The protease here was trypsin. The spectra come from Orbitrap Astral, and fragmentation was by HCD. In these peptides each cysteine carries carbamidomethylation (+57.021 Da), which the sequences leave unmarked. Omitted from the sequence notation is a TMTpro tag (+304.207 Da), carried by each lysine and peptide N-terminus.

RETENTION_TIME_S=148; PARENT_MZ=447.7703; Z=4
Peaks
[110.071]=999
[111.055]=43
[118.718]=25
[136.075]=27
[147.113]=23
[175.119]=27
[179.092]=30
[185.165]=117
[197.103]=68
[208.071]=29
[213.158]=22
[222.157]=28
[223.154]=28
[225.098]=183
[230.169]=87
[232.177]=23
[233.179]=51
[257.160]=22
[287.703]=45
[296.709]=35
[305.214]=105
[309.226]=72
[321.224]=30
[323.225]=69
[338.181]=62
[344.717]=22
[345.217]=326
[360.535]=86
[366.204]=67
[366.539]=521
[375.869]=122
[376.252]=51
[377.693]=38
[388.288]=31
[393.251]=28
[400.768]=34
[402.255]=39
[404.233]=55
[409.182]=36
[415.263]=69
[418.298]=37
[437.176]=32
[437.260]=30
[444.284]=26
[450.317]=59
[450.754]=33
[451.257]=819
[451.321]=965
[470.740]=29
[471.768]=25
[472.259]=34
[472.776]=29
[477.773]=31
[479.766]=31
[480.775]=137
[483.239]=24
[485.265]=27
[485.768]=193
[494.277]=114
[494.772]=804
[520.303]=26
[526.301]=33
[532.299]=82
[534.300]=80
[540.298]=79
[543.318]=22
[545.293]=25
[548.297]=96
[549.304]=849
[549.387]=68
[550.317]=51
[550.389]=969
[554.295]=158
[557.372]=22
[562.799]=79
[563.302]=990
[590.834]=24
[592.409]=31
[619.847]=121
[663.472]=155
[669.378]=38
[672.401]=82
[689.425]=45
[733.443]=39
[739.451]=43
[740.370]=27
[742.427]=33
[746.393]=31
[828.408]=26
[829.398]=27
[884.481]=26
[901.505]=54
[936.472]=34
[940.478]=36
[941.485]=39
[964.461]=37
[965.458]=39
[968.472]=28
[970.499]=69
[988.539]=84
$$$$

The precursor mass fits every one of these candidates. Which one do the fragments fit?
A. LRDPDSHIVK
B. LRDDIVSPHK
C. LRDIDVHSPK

Result: A, LRDPDSHIVK. Number of matched b and y ions: 17 for A, 7 for B and 7 for C.

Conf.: 0.99
Peak assignments:
  451.32 y1
  550.39 y2
  663.47 y3
  400.77 y4^2
  444.28 y5^2
  418.30 b1
  287.70 b2^2
  689.43 b3
  345.22 b3^2
  901.51 b5
  451.26 b5^2
  988.54 b6
  494.77 b6^2
  563.30 b7^2
  375.87 b7^3
  619.85 b8^2
  669.38 b9^2
  557.37 b2-NH3
  672.40 b3-NH3
  884.48 b5-NH3
  485.77 b6-H2O^2
  554.30 b7-H2O^2
  185.17 int(IV-CO)
  197.10 int(SH-CO)
  213.16 int(IV)
  225.10 int(SH)
  338.18 int(SHI)
  437.18 int(PDSH)
  110.07 immonium H
  305.21 whole tag